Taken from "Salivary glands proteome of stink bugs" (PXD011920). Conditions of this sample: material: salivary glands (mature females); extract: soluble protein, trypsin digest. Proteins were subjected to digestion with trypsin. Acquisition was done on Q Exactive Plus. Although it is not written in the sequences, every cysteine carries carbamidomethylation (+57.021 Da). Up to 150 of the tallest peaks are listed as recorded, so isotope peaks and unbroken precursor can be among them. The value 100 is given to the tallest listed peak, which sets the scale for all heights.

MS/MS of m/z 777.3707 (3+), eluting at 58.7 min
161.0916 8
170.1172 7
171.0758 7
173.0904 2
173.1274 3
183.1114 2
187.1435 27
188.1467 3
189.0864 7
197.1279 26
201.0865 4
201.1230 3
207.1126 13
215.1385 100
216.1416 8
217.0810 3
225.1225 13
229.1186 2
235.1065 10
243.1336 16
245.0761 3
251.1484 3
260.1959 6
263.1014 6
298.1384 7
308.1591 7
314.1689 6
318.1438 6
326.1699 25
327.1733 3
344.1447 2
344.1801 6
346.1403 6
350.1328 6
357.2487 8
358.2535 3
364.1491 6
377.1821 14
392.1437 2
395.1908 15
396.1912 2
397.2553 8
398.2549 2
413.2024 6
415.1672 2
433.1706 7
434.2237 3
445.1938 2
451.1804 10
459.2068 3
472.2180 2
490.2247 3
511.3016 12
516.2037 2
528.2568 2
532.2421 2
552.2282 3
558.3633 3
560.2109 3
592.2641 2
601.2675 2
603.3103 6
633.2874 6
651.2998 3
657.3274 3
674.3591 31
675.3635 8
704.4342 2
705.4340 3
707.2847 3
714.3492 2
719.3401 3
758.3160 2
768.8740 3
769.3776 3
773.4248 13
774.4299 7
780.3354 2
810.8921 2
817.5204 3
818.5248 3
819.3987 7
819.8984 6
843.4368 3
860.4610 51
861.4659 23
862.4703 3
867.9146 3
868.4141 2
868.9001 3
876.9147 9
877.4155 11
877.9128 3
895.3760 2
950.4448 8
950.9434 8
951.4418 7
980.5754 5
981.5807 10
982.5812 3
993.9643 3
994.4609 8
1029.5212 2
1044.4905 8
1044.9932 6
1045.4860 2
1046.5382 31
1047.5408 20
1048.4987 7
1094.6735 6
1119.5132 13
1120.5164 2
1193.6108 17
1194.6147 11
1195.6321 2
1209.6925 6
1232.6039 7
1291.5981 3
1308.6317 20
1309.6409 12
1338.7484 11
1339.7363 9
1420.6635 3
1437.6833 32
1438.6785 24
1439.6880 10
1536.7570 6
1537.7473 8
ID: EITSFDTVEDFWSVYNHIK
Estimated confidence: high
Modifications: none
Molecular formula: C108H152N24O34
Monoisotopic mass: 2329.0903 Da
Mass error: -0.0 ppm
Intensity explained: 73%
Order taken from the database: E1-I2, I18-K19
Matched peaks: y2 = 260.1959, y3 = 397.2553, y4 = 511.3016, y5 = 674.3591, y6 = 773.4248, y7 = 860.4610, y8 = 1046.5382, y9 = 1193.6108, y10 = 1308.6317, y11 = 1437.6833, y11 2+ = 719.3401, y12 = 1536.7570, y12 2+ = 768.8740, y13 2+ = 819.3987, y14 2+ = 876.9147, y15 2+ = 950.4448, y16 2+ = 993.9643, y17 2+ = 1044.4905, b2 = 243.1336, b3 = 344.1801, y5-NH3 = 657.3274, y7-NH3 = 843.4368, y8-NH3 = 1029.5212, y10-NH3 = 1291.5981, y11-NH3 = 1420.6635, y13-NH3 2+ = 810.8921, y14-H2O 2+ = 867.9146, b2-H2O = 225.1225, b3-H2O = 326.1699, b4-H2O = 413.2024, a2 = 215.1385, int TS-CO = 161.0916, int TS-H2O = 171.0758, int TV-CO = 173.1274, int TV-H2O = 183.1114, int TS = 189.0864, int TV = 201.1230, int SF-CO = 207.1126, int DT = 217.0810, int VE = 229.1186, int SF = 235.1065, int ED = 245.0761, int HI = 251.1484, int FD = 263.1014, int VED = 344.1447, int FDT-H2O = 346.1403, int SFD = 350.1328, int FDT = 364.1491, int VYN = 377.1821, int EDF = 392.1437, int DTVE = 445.1938, int TSFD = 451.1804, int YNHI = 528.2568, a2 M+1 = 216.1416, b3-H2O M+1 = 327.1733, y3 M+1 = 398.2549, y5 M+1 = 675.3635, y12 2+ M+1 = 769.3776, y6 M+1 = 774.4299, y13 2+ M+1 = 819.8984, y7 M+1 = 861.4659, y7 M+2 = 862.4703, y14-H2O 2+ M+1 = 868.4141, y14 2+ M+1 = 877.4155, y14 2+ M+2 = 877.9128, y15 2+ M+1 = 950.9434, y15 2+ M+2 = 951.4418, y17 2+ M+1 = 1044.9932, y17 2+ M+2 = 1045.4860, y8 M+1 = 1047.5408, y9 M+1 = 1194.6147, y10 M+1 = 1309.6409, y11 M+1 = 1438.6785, y11 M+2 = 1439.6880, y12 M+1 = 1537.7473
Probable co-eluting peptide: TLEDIYLFSLPIK (2+), giving y3 = 357.2487, b4 = 459.2068, y6 = 704.4342, y7 = 817.5204, y8 = 980.5754